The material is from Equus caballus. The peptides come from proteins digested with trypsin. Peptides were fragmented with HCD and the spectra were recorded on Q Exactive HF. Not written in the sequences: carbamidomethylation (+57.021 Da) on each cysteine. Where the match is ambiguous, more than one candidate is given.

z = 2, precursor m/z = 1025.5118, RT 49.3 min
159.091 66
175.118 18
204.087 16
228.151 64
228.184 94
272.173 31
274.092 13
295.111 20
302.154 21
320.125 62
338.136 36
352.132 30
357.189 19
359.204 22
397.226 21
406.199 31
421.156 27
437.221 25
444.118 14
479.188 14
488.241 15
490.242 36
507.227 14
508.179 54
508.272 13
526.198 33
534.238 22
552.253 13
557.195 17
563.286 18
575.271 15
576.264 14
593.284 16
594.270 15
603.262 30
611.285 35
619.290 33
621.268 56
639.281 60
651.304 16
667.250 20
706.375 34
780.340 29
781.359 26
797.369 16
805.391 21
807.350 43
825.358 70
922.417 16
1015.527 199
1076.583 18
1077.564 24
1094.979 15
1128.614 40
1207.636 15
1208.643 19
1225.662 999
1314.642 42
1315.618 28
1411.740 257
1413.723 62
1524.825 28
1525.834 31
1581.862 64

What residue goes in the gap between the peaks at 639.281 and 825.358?
That is a gap of 186.077, so it matches tryptophan (W) (residue mass 186.079).

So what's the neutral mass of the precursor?
Neutral mass = 2 × (m/z − 1.00728) = 2049.009 Da.

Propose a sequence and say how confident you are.
SSYMGLWPLPLSVEMSPR
P(correct): 99%
Next best: none close

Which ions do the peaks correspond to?
175.118 y(1), 272.173 y(2), 359.204 y(3), 490.242 y(4), 619.290 y(5), 805.391 y(7), 1015.527 y(9), 508.272 y(9)++, 1128.614 y(10), 1225.662 y(11), 1411.740 y(12), 706.375 y(12)++, 1524.825 y(13), 1581.862 y(14), 338.136 b(3), 526.198 b(5), 639.281 b(6), 825.358 b(7), 922.417 b(8), 1208.643 y(11)-NH3, 320.125 b(3)-H2O, 621.268 b(6)-H2O, 807.350 b(7)-H2O, 1314.642 b(12)-H2O, 1413.723 b(13)-H2O, 611.285 a(6), 797.369 a(7), 295.111 int. YM, 302.154 int. MGL, 352.132 int. YMG, 397.226 int. LWP, 159.091 W immonium, 1525.834 y(13) M+1